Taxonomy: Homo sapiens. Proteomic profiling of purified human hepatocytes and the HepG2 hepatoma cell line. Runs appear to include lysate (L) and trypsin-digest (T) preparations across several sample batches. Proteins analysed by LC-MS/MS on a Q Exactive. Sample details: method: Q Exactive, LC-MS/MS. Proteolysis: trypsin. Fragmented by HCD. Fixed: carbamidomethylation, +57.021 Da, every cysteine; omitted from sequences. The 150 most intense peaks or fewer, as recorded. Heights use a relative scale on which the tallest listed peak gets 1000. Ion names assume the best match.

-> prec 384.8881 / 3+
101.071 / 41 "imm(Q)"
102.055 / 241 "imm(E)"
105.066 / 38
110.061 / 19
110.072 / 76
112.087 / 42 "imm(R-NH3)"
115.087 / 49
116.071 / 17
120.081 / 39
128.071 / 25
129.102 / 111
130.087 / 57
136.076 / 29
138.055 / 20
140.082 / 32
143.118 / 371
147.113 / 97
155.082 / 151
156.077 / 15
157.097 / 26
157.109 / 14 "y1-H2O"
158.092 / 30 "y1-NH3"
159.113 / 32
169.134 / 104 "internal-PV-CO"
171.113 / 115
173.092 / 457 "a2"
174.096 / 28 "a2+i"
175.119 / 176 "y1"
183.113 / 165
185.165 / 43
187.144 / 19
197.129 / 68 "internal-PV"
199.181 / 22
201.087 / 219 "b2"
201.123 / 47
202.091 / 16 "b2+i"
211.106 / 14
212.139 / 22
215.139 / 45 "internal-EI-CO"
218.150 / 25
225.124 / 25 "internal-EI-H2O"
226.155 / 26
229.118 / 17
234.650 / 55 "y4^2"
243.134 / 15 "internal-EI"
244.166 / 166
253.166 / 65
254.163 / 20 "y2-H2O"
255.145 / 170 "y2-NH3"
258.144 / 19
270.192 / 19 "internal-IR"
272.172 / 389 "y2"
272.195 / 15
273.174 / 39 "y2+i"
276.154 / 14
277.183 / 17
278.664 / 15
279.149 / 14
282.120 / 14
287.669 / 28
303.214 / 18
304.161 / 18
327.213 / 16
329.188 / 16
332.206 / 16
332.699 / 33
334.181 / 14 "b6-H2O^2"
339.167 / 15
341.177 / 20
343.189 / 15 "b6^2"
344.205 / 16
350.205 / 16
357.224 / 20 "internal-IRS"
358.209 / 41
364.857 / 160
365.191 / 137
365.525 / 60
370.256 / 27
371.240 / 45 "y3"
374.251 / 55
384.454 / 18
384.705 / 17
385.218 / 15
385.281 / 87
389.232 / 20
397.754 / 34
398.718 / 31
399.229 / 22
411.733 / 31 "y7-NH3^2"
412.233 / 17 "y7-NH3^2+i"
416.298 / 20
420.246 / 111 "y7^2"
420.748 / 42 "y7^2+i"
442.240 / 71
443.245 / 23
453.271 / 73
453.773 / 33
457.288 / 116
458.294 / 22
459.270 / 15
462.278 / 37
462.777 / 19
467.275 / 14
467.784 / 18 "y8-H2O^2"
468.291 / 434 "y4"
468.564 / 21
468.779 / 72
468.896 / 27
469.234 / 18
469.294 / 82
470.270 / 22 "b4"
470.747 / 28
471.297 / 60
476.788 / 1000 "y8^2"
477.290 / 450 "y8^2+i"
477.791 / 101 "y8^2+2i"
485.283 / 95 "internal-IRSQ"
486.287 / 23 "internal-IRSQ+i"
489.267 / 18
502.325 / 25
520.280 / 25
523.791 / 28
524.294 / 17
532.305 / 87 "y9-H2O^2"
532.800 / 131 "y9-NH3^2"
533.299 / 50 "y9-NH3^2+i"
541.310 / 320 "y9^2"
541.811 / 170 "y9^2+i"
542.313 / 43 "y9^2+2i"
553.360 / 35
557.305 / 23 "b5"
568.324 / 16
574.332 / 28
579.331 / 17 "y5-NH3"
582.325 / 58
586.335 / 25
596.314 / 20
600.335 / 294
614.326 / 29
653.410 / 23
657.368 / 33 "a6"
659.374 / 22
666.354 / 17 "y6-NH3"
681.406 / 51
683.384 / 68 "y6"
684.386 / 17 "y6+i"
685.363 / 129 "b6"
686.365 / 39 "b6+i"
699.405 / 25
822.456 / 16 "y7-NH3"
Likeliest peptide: AEIRSQPVPR
Match probability: 99%
Mods: none
Mass error: +1.2 ppm
Matched intensity: 56%
Backbone bonds with an ion: 9 of 9
Species: Homo sapiens
Neutral mass: 1151.642 Da